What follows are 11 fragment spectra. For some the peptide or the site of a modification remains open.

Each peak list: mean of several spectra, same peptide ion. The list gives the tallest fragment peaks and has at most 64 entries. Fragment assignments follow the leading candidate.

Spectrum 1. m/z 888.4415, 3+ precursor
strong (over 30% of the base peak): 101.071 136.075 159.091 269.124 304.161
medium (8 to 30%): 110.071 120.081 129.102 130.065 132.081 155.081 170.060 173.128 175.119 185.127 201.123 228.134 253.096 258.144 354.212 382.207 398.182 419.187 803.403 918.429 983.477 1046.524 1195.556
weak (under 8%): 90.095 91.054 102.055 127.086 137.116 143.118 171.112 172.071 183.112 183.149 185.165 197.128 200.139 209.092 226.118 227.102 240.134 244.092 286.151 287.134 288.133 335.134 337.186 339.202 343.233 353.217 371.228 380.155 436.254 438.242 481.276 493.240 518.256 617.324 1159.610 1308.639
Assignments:
mz,ion
101.07,imm Q
102.06,imm E
136.08,imm Y
159.09,imm W
175.12,y1
244.09,int(N(+0.98)GA)
269.12,int(PGN)
286.15,y2-H2O
287.13,y2-NH3
288.13,b2
304.16,y2
343.23,int(TLK)
382.21,int(PGNI)
398.18,b3-H2O
419.19,y3
481.28,int(PGNIV)
518.26,y4
617.32,y5
803.40,y6
918.43,y7
1046.52,y8
1159.61,y9
First choice: WTQPGNIVTN(+0.98)GAYTLKDWVVN(+0.98)ER
Assignment confidence: leaning
Also possible: WTQPGN(+0.98)IVTNGAYTLKDWVVN(+0.98)ER [doubtful]
The fragments leave the site open.

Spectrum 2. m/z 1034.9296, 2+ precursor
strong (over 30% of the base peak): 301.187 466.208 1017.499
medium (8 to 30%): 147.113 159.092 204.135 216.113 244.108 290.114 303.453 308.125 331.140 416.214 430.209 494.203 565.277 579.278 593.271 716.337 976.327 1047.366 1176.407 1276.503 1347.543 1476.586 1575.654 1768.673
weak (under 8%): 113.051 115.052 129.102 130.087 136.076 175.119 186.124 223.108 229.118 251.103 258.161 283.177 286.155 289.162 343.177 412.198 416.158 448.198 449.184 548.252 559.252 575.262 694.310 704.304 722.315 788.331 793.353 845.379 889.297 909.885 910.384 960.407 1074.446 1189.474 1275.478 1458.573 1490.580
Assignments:
mz,ion
129.10,y1-H2O
130.09,y1-NH3
136.08,imm Y
147.11,y1
159.09,imm W
186.12,y2-H2O
204.14,y2
216.11,int(GW-CO)
223.11,a2
229.12,int(VE)
244.11,int(GW)
251.10,b2
258.16,int(WV-CO)
283.18,y3-H2O
286.16,int(WV)
290.11,b3-H2O
301.19,y3
308.13,b3
331.14,int(SGW)
343.18,int(GWV)
416.16,int(HYD)
416.21,y4
430.21,int(SGWV)
466.21,a4
494.20,b4
565.28,a5
575.26,b5-H2O
579.28,y5
593.27,b5
694.31,a6
704.30,b6-H2O
716.34,y6
722.32,b6
788.33,y14^2+
793.35,b7
845.38,y7
909.89,y16^2+
910.38,y16^2+ M+1
960.41,y8
1074.45,y9
1189.47,y10
1276.50,y11
1347.54,y12
1458.57,y13-H2O
1476.59,y13
1490.58,b13
1575.65,y14
1768.67,b15
First choice: YSGWVEASDNDEHYDPGK
Assignment confidence: confident

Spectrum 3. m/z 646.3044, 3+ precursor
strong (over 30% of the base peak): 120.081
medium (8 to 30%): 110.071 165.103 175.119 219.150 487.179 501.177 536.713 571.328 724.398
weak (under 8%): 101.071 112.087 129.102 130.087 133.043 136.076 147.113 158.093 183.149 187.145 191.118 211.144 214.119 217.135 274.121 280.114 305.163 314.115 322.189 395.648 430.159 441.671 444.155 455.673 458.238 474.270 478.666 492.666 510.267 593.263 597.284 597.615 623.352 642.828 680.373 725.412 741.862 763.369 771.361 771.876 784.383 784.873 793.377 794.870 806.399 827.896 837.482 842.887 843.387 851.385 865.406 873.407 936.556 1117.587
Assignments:
mz,ion
112.09,imm R-NH3
120.08,imm F
133.04,imm C(cam)
158.09,y1-NH3
175.12,y1
214.12,int(NV)
280.11,a2
305.16,y2-NH3
322.19,y2
510.27,y4
597.28,y16^3+
597.62,y16^3+ M+1
623.35,y5
724.40,y6
725.41,y6 M+1
806.40,y15-H2O^2+
837.48,y7
936.56,y8
First choice: FC(+57.02)GAEGLNNVITLSTFR + a potassium ion in place of a proton (+37.956 Da) (site open)
Assignment confidence: fairly confident

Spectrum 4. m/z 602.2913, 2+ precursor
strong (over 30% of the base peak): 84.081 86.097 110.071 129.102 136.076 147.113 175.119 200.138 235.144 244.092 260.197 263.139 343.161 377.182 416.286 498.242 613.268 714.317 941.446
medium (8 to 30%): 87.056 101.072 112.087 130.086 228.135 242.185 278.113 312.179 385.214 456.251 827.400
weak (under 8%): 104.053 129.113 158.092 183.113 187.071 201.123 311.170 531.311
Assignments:
mz,ion
86.10,imm L/I
87.06,imm N
110.07,imm H
112.09,imm R-NH3
129.11,imm R
136.08,imm Y
158.09,y1-NH3
175.12,y1
187.07,int(GE)
200.14,int(NI-CO)
228.14,int(NI)
235.14,a2
263.14,b2
278.11,int(YN)
312.18,y2
377.18,b3
498.24,y4
613.27,y5
714.32,y6
827.40,y7
941.45,y8
First choice: VYNITN(+0.98)GEHR
Assignment confidence: confident

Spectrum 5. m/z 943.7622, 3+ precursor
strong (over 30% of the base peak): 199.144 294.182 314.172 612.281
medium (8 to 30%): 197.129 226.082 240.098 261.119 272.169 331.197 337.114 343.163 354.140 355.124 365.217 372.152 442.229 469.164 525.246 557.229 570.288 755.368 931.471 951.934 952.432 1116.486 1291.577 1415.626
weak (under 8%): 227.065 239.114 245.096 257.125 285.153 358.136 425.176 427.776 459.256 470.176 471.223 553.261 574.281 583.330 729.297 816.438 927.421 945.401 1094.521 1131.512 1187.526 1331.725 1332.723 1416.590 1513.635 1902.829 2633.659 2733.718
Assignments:
mz,ion
199.14,b2
257.13,int(QQ)
294.18,y2
314.17,b3
343.16,int(VDQ)
358.14,int(NAGD)
365.22,y3
372.15,int(DQQ)
442.23,b4
471.22,int(VDQQ)
525.25,y4
553.26,b5-NH3
570.29,b5
612.28,y5
755.37,b7
927.42,b9
945.40,y8
951.93,y17^2+
952.43,y17^2+ M+1
1116.49,y10
1187.53,y11
1415.63,y13
1902.83,y17
First choice: VVDQQNAGDPAYRPMAGNFAN(+0.98)SC(+57.02)AFK
Assignment confidence: fairly confident
Also possible: VVDQQNAGDPAYRPMAGN(+0.98)FANSC(+57.02)AFK [doubtful]
The fragments leave the site open.

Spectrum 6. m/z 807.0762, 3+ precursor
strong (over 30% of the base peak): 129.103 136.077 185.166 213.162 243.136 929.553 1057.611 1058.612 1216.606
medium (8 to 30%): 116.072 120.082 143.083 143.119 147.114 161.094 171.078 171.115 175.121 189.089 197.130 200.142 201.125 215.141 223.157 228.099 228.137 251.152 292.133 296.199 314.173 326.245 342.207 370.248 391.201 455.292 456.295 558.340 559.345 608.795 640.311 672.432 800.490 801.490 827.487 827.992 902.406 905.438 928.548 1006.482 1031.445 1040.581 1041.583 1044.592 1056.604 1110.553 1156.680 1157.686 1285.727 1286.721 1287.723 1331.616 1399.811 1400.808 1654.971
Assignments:
mz,ion
120.08,imm F
136.08,imm Y
175.12,y1
608.80,y10^2+
640.31,y5
902.41,y7
1031.45,y8
1216.61,y10
1331.62,y11
First choice: VVVN(+0.98)YKGTLIDGKEFDNSYTR
Assignment confidence: fairly confident

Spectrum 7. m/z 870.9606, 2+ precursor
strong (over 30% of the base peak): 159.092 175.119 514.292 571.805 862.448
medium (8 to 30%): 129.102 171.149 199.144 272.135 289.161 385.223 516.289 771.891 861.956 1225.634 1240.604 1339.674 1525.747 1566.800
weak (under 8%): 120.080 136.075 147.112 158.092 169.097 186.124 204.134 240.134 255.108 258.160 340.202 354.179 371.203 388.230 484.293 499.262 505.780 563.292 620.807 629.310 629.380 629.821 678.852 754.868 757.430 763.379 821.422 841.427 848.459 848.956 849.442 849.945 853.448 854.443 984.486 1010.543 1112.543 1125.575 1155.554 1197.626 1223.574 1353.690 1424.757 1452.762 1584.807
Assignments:
mz,ion
158.09,y1-NH3
159.09,imm W
171.15,a2
175.12,y1
199.14,b2
272.14,y2-NH3
289.16,y2
371.20,y3-NH3
385.22,b3
388.23,y3
484.29,b4
499.26,y4-NH3
505.78,y8-NH3^2+
514.29,y8^2+
516.29,y4
563.29,y9-NH3^2+
571.81,y9^2+
620.81,y10-NH3^2+
678.85,y11^2+
757.43,y6
763.38,y12-NH3^2+
771.89,y12^2+
821.42,y13^2+
854.44,y7-NH3
861.96,parent-H2O^2+
862.45,parent-NH3^2+
984.49,b8
1010.54,y8-NH3
1112.54,b9
1125.58,y9-NH3
1197.63,a10
1225.63,b10
1240.60,y10-NH3
1339.67,y11-NH3
1353.69,b11
1424.76,a12
1452.76,b12
1525.75,y12-NH3
1566.80,b13
First choice: VVWVDDRNQIQVNR
Assignment confidence: confident

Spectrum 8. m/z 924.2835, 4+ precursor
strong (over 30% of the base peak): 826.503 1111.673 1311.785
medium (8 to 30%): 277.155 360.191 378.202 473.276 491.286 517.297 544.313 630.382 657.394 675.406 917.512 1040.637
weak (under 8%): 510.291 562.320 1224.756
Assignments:
mz,ion
277.16,b2
360.19,b3-H2O
378.20,b3
473.28,b4-H2O
491.29,b4
510.29,int(PVIAE)
517.30,y5
630.38,y6
657.39,b6-H2O
675.41,b6
826.50,y8
1040.64,y10
1111.67,y11
1224.76,y12
1311.79,y13
First choice: YITILAPIVTYFLTIFAGTGNISLATLPVIAEVAK
Assignment confidence: fairly confident

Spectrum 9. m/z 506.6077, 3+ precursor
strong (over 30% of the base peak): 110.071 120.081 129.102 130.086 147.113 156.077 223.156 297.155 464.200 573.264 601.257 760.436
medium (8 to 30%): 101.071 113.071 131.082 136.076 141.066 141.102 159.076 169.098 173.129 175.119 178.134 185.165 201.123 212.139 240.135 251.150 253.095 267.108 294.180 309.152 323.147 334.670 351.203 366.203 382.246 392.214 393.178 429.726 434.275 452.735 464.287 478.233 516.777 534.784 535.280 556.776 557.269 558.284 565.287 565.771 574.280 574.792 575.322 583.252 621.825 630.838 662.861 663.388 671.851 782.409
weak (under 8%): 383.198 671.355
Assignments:
mz,ion
101.07,imm Q
110.07,imm H
120.08,imm F
131.08,a2
141.07,b2-H2O
159.08,b2
169.10,y1
240.14,b3-H2O
297.16,int(PAQ)
334.67,y6-NH3^2+
383.20,y7-NH3^2+
452.74,b9^2+
516.78,b10^2+
565.29,y10-H2O^2+
565.77,y10-NH3^2+
574.28,y10^2+
621.83,y11-H2O^2+
630.84,y11^2+
671.36,y12-H2O^2+
671.85,y12-NH3^2+
782.41,y7
First choice: GTVIDHIPAQIGFK with a sodium ion in place of a proton (+21.982 Da); the site is not settled
Assignment confidence: confident

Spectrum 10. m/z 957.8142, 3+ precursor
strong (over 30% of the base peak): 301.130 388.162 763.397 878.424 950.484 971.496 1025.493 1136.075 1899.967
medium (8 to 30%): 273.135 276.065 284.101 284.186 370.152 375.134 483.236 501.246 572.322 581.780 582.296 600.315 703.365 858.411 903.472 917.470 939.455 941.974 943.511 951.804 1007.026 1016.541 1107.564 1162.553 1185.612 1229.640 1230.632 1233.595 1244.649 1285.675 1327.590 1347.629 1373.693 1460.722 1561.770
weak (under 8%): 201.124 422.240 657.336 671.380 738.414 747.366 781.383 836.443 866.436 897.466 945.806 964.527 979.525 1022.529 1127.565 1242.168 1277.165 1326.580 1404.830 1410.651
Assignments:
mz,ion
201.12,int(SL)
273.14,a2
301.13,b2
370.15,b3-H2O
388.16,b3
483.24,b4-H2O
501.25,b4
572.32,a5
581.78,y10^2+
600.32,b5
657.34,b6
763.40,y7
781.38,y14^2+
866.44,y16^2+
878.42,y8
903.47,y26^3+
941.97,y18-NH3^2+
950.48,y18^2+
951.80,parent-H2O^3+
1007.03,y19^2+
1025.49,y9
1127.57,y22-H2O^2+
1162.55,y10
1233.60,y11
1277.17,y25-H2O^2+
1347.63,y12
1460.72,y13
1561.77,y14
1899.97,y18
First choice: YHSLVGSN(+0.98)IPAGLTINAHFN(+0.98)GMVMAVR
Assignment confidence: confident

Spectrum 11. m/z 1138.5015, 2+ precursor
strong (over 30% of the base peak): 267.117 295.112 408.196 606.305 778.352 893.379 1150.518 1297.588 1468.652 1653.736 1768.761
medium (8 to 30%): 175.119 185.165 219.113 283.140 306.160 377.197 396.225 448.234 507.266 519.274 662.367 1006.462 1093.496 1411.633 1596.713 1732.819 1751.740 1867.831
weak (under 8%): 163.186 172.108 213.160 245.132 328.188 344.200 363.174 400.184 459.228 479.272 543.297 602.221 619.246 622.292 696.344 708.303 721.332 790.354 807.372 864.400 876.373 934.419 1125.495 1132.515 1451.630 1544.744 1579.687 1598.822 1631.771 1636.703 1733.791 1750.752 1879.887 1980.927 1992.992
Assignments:
mz,ion
175.12,y1
185.17,int(LV-CO)
213.16,int(LV)
245.13,int(ML)
267.12,a2
295.11,b2
306.16,y2
328.19,int(LVD)
344.20,int(MLV)
377.20,y3
408.20,b3
448.23,y4
459.23,int(MLVD)
479.27,a4
507.27,b4
519.27,y5
606.31,y6
622.29,b5
721.33,y7
778.35,y8
893.38,y9
1006.46,y10
1093.50,y11
1132.52,y12-H2O
1150.52,y12
1297.59,y13
1411.63,y14
1451.63,y15-NH3
1468.65,y15
1579.69,y16-H2O
1636.70,y17-H2O
1751.74,y18-H2O
First choice: YMLVDGQ(+0.98)GNFGSIDGDSAAAMR
Assignment confidence: fairly confident

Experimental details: Organism(s): Escherichia coli. Which fragmentation method? HCD.